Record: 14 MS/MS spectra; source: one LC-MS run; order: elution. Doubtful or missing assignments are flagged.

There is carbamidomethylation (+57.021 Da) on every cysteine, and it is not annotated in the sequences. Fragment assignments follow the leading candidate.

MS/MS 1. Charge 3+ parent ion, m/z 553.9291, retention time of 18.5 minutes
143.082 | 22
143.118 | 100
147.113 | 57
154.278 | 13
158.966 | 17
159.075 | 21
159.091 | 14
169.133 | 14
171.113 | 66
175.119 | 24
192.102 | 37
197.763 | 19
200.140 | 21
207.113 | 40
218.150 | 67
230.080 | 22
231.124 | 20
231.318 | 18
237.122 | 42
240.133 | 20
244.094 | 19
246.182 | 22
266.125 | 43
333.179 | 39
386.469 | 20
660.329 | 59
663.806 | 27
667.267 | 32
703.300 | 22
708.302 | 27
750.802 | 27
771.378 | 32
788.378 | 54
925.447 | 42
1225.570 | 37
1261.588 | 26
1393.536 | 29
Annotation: 147.113 is y1 +K; 218.150 is y2 +A; 333.179 is y3 +D; 231.124 is y4²⁺ +Q; 660.329 is y6 +AQ; 788.378 is y7 +Q; 925.447 is y8 +H; 1225.570 is y12; 663.806 is y13²⁺ +T; 171.113 is b2 +VA; 200.140 is y2-H2O; 143.118 is a2; 159.075 is int(TG); 244.094 is int(QD); 266.125 is int(HQ)
Potential peptides: {"VAYTGDGAHQAQQDAK": "near certain"}
Calculated mass: 1658.7649 Da
Error: +0.4 ppm
Intensity explained: 55%
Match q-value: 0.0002
From protein: Alanine--tRNA ligase (ALA1, A0A175W3M3)
Protein positions: 840-855
Precursor neutral mass: 1658.765 Da

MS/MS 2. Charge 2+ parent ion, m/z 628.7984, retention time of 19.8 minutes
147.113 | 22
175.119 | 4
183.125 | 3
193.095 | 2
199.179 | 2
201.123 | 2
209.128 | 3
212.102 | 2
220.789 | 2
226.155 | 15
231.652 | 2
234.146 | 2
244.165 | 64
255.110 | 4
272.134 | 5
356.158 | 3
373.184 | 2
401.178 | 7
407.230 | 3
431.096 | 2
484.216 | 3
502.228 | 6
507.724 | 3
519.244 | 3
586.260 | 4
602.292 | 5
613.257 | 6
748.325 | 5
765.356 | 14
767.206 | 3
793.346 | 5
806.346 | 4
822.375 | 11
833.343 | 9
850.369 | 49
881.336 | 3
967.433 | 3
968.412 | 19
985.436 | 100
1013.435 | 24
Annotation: 147.113 is y1 +K; 244.165 is y2 +P; 407.230 is y3 +Y; 272.134 is b2 +RD; 401.178 is b3 +E; 502.228 is b4 +T; 793.346 is b6 +QY; 850.369 is b7 +G; 1013.435 is b8 +Y; 226.155 is y2-H2O; 255.110 is b2-NH3; 484.216 is b4-H2O; 613.257 is b5-NH3; 833.343 is b7-NH3; 373.184 is a3; 765.356 is a6; 822.375 is a7; 985.436 is a8
Potential peptides: {"RDETQYGYPK": "near certain"}
Calculated mass: 1255.5833 Da
Error: -0.8 ppm
Intensity explained: 81%
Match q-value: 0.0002
From protein: Guanine nucleotide-binding protein subunit beta-like protein (MMYC01_202663, A0A175WCS6)
Protein positions: 47-56
Precursor neutral mass: 1255.582 Da

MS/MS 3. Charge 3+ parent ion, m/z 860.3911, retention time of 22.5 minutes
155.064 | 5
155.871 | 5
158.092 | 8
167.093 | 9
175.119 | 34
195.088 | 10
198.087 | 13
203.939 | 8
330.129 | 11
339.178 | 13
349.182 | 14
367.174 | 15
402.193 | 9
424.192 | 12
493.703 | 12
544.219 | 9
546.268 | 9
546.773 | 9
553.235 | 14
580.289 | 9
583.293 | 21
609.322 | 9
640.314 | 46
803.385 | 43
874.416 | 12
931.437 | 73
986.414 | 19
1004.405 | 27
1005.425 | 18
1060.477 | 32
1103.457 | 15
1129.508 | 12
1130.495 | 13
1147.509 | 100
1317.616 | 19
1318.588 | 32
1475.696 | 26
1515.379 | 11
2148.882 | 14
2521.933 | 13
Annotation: 175.119 is y1 +R; 349.182 is y3 +SS; 583.293 is y5 +PH; 640.314 is y6 +G; 803.385 is y7 +Y; 402.193 is y7²⁺; 874.416 is y8 +A; 931.437 is y9 +G; 1060.477 is y10 +E; 1147.509 is y11 +S; 1317.616 is y13 +GI; 1475.696 is y15 +GT; 367.174 is b4; 424.192 is b5 +G; 553.235 is b6 +E; 1004.405 is b11; 158.092 is y1-NH3; 1129.508 is y11-H2O; 493.703 is b11-H2O²⁺; 339.178 is a4; 167.093 is int(GH-CO); 195.088 is int(GH)
Potential peptides: {"TAGHGEYGSSGVGTGISEGAYGPHSSR as its M+1 isotope": "near certain"}
Calculated mass: 2577.1480 Da
Intensity explained: 71%
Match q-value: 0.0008
From protein: Period circadian protein (MMYC01_209196, A0A175VSX3)
Protein positions: 56-82
Precursor neutral mass: 2578.151 Da (M+1 peak)

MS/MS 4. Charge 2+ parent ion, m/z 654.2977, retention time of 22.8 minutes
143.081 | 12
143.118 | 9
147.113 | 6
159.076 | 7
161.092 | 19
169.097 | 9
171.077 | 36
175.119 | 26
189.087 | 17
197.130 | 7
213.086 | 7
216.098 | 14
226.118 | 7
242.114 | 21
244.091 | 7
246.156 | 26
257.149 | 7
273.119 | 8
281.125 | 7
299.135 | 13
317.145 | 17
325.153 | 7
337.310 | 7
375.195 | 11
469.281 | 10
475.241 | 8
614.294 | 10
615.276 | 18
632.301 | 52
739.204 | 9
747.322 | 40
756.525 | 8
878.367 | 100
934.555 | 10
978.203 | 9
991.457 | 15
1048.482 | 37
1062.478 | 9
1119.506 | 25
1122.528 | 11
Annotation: 175.119 is y1 +R; 246.156 is y2 +A; 375.195 is y3 +E; 632.301 is y5 +QE; 747.322 is y6 +D; 878.367 is y7 +M; 991.457 is y8 +I; 1048.482 is y9 +G; 1119.506 is y10 +A; 189.087 is b2 +TS; 317.145 is b4 +AG; 614.294 is y5-H2O; 615.276 is y5-NH3; 171.077 is b2-H2O; 242.114 is b3-H2O; 299.135 is b4-H2O; 161.092 is a2; 159.076 is int(SA); 216.098 is int(SAG); 244.091 is int(DQ)
Potential peptides: {"TSAGIMDQEEAR": "near certain"}
Calculated mass: 1306.5823 Da
Error: -1.1 ppm
Intensity explained: 75%
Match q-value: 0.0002
From protein: 40S ribosomal protein S22 (MMYC01_208486, A0A175VRR2)
Protein positions: 106-117
Precursor neutral mass: 1306.581 Da

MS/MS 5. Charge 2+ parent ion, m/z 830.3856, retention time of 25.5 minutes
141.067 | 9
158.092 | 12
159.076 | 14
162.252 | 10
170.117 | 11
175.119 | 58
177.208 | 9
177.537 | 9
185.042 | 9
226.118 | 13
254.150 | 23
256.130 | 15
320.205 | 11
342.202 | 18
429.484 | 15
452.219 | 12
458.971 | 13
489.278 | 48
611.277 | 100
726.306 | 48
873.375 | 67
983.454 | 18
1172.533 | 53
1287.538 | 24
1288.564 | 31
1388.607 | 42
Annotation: 175.119 is y1 +R; 611.277 is y5; 726.306 is y6 +D; 873.375 is y7 +F; 1172.533 is y10 +GNK; 1388.607 is y12 +TN[Deamidated]; 159.076 is b2 +GT; 158.092 is y1-NH3; 983.454 is y8-H2O; 141.067 is b2-H2O; 254.150 is b3-H2O
Potential peptides: {"GTLTN[Deamidated]GNKFDASYDR": "very likely"}
Calculated mass: 1658.7536 Da
Error: +1.8 ppm
Intensity explained: 64%
From protein: peptidylprolyl isomerase (MMYC01_207923, A0A175VSD8)
Protein positions: 35-49
Precursor neutral mass: 1658.757 Da

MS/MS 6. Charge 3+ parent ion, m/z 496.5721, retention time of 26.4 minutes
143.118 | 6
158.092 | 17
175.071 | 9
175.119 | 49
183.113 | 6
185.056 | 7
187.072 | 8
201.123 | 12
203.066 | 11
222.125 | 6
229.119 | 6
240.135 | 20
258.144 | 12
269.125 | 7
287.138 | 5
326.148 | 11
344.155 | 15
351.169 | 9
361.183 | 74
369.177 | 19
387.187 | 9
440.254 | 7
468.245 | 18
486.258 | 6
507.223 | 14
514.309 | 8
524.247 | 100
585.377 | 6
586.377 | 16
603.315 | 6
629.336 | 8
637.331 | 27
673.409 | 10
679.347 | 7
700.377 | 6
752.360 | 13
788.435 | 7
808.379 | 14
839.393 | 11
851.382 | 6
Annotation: 175.119 is y1 +R; 361.183 is y3 +GE; 524.247 is y4 +Y; 637.331 is y5 +L; 752.360 is y6 +D; 839.393 is y7 +S; 258.144 is b2 +EK; 387.187 is b3 +E; 486.258 is b4 +V; 851.382 is b7 +YSD; 158.092 is y1-NH3; 287.138 is y2-NH3; 344.155 is y3-NH3; 507.223 is y4-NH3; 240.135 is b2-H2O; 369.177 is b3-H2O; 468.245 is b4-H2O; 175.071 is int(SD-CO); 185.056 is int(SD-H2O); 187.072 is int(GE); 201.123 is int(EV-CO); 203.066 is int(SD); 229.119 is int(EV)
Potential peptides: {"EKEVYSDLYGER": "near certain"}
Calculated mass: 1486.6940 Da
Error: +0.3 ppm
Intensity explained: 77%
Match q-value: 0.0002
From protein: Ketol-acid reductoisomerase, mitochondrial (MMYC01_202957, A0A175WE38)
Protein positions: 259-270
Precursor neutral mass: 1486.694 Da

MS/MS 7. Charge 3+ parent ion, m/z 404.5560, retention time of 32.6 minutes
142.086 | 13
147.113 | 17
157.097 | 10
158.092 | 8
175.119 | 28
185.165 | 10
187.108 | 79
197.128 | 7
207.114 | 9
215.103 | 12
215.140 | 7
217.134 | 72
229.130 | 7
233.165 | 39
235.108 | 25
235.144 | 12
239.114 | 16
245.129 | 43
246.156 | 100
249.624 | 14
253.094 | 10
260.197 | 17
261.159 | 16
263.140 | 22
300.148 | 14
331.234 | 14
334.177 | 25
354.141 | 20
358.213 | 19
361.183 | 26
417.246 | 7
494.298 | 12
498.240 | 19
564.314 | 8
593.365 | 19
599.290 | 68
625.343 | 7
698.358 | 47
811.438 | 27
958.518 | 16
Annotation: 175.119 is y1 +R; 246.156 is y2 +A; 361.183 is y3 +D; 498.240 is y4 +H; 249.624 is y4²⁺; 599.290 is y5 +T; 300.148 is y5²⁺; 698.358 is y6 +V; 811.438 is y7 +L; 958.518 is y8 +F; 157.097 is b2 +GV; 158.092 is y1-NH3; 229.130 is y2-NH3; 197.128 is int(VP); 217.134 is int(PF-CO); 233.165 is int(FL-CO); 239.114 is int(TH); 245.129 is int(PF); 253.094 is int(HD); 261.159 is int(FL); 354.141 is int(THD); 358.213 is int(PFL)
Potential peptides: {"GVPFLVTHDAR": "near certain"}
Calculated mass: 1210.6459 Da
Error: +0.3 ppm
Intensity explained: 66%
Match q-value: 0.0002
From protein: 40S ribosomal protein S4 (MMYC01_200788, A0A175WHN2)
Protein positions: 135-145
Precursor neutral mass: 1210.646 Da

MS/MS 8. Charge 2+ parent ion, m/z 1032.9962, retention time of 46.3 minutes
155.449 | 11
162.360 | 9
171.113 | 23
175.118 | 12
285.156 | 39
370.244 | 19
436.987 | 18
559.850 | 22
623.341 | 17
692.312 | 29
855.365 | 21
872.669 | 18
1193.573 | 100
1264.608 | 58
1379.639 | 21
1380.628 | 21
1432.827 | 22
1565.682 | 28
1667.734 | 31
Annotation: 175.118 is y1 +R; 692.312 is y6; 855.365 is y7 +Y; 1193.573 is y10 +PQI; 1264.608 is y11 +A; 1379.639 is y12 +D; 1565.682 is y14 +GE; 171.113 is b2 +VA; 285.156 is b3 +N
Potential peptides: {"VANLTGEDAPQIYSVCGNR as its M+1 isotope": "near certain"}
Calculated mass: 2062.9742 Da
Intensity explained: 64%
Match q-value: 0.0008
From protein: Pre-mRNA-splicing factor RSE1 (MMYC01_207058, A0A175VYQ0)
Protein positions: 431-449
Precursor neutral mass: 2063.978 Da (M+1 peak)

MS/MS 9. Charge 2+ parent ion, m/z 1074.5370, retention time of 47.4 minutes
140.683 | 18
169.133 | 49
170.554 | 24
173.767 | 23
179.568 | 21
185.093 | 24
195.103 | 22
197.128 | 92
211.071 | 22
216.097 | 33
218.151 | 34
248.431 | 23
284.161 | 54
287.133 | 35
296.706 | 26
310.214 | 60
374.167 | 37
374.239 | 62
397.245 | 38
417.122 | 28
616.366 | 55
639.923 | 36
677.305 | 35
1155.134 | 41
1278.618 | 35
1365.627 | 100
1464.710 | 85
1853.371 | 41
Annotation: 218.151 is y2 +AK; 374.239 is y4 +GV; 616.366 is y6 +IE; 1278.618 is y13; 1365.627 is y14 +S; 1464.710 is y15 +V; 287.133 is b3 +ASQ; 374.167 is b4 +S; 284.161 is int(SPV); 310.214 is int(PVI); 397.245 is int(SPVI)
Potential peptides: {"ASQSPVIVSSSQGGMDIEGVAK as its M+1 isotope": "very likely"}
Calculated mass: 2146.0576 Da
Intensity explained: 52%
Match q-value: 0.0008
From protein: Succinate--CoA ligase [ADP-forming] subunit beta, mitochondrial (MMYC01_200763, A0A175WI77)
Protein positions: 158-179
Precursor neutral mass: 2147.059 Da (M+1 peak)

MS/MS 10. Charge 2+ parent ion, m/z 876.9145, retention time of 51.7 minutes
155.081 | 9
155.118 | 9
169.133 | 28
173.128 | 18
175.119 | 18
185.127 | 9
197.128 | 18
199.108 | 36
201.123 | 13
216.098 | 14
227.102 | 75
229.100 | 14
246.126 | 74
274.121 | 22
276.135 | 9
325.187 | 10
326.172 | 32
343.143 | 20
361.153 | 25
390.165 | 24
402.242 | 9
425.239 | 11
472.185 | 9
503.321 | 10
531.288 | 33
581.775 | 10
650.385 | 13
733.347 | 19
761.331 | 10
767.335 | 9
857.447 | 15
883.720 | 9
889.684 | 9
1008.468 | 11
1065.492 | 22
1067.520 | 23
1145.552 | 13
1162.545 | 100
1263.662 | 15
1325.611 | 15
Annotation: 175.119 is y1 +R; 402.242 is y4 +GIG; 531.288 is y5 +E; 733.347 is y7 +SD; 1008.468 is y9 +FQ; 1065.492 is y10 +G; 1162.545 is y11 +P; 581.775 is y11²⁺; 1325.611 is y12 +Y; 201.123 is b2 +SL; 173.128 is a2; 390.165 is int(PEY)
Potential peptides: {"SLPEYPGFQSDEGIGR as its M+1 isotope": "near certain"}
Calculated mass: 1750.8162 Da
Intensity explained: 35%
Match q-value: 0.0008
From protein: GTPase-activating protein GYP2 (MMYC01_208366, A0A175VUD5)
Protein positions: 330-345
Precursor neutral mass: 1751.814 Da (M+1 peak)

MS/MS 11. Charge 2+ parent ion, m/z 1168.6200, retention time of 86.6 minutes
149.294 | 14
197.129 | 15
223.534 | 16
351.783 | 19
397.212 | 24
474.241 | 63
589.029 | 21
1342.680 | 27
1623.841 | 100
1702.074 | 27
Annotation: 474.241 is y4; 1342.680 is y12; 1623.841 is y15 +PAL; 197.129 is b2-H2O
Potential peptides: {"LTTPVAEPALQALQELADGNQR as its M+1 isotope": "toss-up"}
Precursor neutral mass: 2335.225 Da (M+1 peak)

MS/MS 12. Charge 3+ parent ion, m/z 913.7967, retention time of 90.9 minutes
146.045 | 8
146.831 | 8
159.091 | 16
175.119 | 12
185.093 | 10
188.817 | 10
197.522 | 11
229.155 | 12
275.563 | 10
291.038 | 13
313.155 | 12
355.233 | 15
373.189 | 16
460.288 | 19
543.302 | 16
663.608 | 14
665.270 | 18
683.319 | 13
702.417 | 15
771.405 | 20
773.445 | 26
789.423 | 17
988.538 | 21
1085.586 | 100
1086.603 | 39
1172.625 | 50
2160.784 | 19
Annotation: 175.119 is y1 +R; 460.288 is y4 +TAI; 702.417 is y6 +LE; 773.445 is y7 +A; 988.538 is y9 +SQ; 1085.586 is y10 +P; 543.302 is y10²⁺; 1172.625 is y11 +S; 789.423 is b8; 373.189 is b4-H2O; 771.405 is b8-H2O; 185.093 is int(SP)
Potential peptides: {"AAFTIGDLPMGSYEISPSQALETAIR as its M+1 isotope": "very likely"}
Calculated mass: 2737.3633 Da
Intensity explained: 60%
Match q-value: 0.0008
From protein: 3-methyl-2-oxobutanoate hydroxymethyltransferase (MMYC01_207663, A0A175VR38)
Protein positions: 86-111
Precursor neutral mass: 2738.368 Da (M+1 peak)

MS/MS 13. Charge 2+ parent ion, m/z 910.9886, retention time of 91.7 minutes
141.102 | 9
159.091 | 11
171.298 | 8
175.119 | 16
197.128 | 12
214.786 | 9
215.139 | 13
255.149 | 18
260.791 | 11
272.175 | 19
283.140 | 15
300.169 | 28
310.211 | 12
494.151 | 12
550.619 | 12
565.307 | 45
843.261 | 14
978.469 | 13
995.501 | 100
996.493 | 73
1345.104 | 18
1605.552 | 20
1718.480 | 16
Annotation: 175.119 is y1 +R; 565.307 is y5; 995.501 is y9; 300.169 is b2 +WL; 978.469 is y9-NH3; 272.175 is a2; 197.128 is int(TL-H2O); 215.139 is int(TL); 159.091 is W immonium
Potential peptides: {"WLAQTLIPAFDTAFAR": "very likely"}
Calculated mass: 1819.9621 Da
Error: +0.3 ppm
Intensity explained: 51%
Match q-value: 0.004
From protein: Mitochondrial GTP/GDP carrier protein 1 (MMYC01_202009, A0A175WFE4)
Protein positions: 288-303
Precursor neutral mass: 1819.963 Da

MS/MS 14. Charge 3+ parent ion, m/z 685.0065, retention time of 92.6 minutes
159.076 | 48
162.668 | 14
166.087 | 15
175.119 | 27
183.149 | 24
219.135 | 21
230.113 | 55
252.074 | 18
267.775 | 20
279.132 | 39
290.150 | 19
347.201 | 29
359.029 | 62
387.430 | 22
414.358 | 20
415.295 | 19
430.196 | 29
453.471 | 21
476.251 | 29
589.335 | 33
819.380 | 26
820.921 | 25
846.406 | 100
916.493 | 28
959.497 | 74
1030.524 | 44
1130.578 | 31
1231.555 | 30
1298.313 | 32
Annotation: 175.119 is y1 +R; 347.201 is y3 +AT; 476.251 is y4 +E; 589.335 is y5 +L; 846.406 is y7 +CP; 959.497 is y8 +L; 1030.524 is y9 +A; 159.076 is b2 +SA; 230.113 is b3 +A; 430.196 is b5 +AE
Potential peptides: {"SAAAEFFADIALCPLEATR": "near certain"}
Calculated mass: 2051.9986 Da
Error: -0.5 ppm
Intensity explained: 49%
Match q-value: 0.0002
From protein: Mitochondrial phosphate carrier protein (MMYC01_208974, A0A175VVD3)
Protein positions: 133-151
Precursor neutral mass: 2051.998 Da

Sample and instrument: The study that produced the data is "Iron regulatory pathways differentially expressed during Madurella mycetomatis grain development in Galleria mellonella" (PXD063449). organism=Madurella mycetomatis. Mycelia grown 7 days in iron-deplete medium, ground in liquid nitrogen, SDS lysis, FASP tryptic digest; 250 ng peptides on Dionex RSLCnano with Q Exactive, 2 h 13 min gradient, Top15 DDA; Proteome Discoverer search. Sample conditions: strain: MM55; material: mycelia; treatment: iron limitation; time: 7 days; medium: iron-deplete yeast nitrogen base with glucose and glutamine, pH 6.5; extract: SDS lysate, FASP tryptic digest. Proteins were digested with trypsin. How were the spectra acquired? On Q Exactive, using HCD.